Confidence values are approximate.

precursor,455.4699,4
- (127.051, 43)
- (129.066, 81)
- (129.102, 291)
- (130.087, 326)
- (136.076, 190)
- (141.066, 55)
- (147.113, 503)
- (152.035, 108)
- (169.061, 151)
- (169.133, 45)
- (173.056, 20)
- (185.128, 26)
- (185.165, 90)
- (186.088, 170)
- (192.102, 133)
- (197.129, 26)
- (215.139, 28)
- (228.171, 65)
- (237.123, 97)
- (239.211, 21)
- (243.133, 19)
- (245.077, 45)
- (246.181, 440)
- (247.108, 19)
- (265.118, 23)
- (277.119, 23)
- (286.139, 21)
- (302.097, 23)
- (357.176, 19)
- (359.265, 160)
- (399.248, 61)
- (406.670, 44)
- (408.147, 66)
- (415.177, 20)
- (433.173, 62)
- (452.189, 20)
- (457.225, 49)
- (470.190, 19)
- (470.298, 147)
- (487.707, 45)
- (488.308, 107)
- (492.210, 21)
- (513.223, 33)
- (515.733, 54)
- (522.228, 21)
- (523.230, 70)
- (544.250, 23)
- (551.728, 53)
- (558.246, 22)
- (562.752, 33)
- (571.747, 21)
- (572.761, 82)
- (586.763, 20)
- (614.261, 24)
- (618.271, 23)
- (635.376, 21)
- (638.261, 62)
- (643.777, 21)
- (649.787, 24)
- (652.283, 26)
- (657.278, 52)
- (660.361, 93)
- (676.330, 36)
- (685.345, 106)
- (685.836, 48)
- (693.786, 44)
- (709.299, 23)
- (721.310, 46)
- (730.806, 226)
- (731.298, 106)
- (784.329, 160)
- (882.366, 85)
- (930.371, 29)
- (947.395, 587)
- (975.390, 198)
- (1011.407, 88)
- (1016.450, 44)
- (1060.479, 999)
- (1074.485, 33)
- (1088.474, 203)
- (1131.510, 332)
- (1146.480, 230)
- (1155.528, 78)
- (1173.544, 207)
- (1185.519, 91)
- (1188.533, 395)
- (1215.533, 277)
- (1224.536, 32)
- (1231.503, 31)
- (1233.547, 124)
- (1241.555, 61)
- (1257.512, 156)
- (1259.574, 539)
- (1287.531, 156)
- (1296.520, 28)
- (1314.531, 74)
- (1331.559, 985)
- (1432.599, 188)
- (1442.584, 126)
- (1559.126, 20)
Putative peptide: no reliable match
Measured neutral mass: 1817.850 Da

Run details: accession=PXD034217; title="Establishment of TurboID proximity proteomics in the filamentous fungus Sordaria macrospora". Species: Sordaria macrospora. Digestion: trypsin. The peptides were measured on Q Exactive HF. Processing: isotope clusters collapsed and converted to charge 1; other peaks left as measured.